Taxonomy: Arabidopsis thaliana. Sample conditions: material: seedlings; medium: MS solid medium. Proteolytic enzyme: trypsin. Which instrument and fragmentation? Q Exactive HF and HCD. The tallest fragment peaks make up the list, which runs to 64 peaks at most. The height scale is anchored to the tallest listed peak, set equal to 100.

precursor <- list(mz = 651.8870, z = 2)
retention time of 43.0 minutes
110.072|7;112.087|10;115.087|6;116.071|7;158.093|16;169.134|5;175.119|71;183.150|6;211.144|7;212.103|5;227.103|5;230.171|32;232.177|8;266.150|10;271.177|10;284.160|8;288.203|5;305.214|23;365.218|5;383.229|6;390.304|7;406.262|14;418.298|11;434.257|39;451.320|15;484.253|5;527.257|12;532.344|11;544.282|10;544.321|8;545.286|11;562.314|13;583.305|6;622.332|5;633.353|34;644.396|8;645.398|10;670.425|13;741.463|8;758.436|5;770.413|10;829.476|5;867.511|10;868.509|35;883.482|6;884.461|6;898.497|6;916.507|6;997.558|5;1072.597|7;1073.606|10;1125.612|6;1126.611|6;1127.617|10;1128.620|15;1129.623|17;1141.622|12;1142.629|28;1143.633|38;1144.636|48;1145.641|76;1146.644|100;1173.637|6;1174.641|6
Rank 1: [TMTpro]-EQAPVSVLR
P(correct): 99%
Lower-ranked matches: none in contention
Modifications: a TMTpro tag on the N-terminus
Molecular formula: C51[13C]7H100N14[15N]2O17
Calculated mass: 1301.7628 Da
Intensity explained: 32%
Residues the ladder does not order: P4-V5
Marked peaks: y1 = 175.119; y2 = 288.203; y6 = 670.425; y7 = 741.463; b1 = 434.257; b2 = 562.314; b3 = 633.353; b5 = 829.476; b6 = 916.507; y1-NH3 = 158.093; y2-NH3 = 271.177; b2-NH3 = 545.286; b6-H2O = 898.497; b7-H2O = 997.558; a1 = 406.262; internal-PVS-H2O = 266.150; internal-PVS = 284.160; internal-PVSV = 383.229; imm(R-NH3) = 112.087; tag ion = 305.214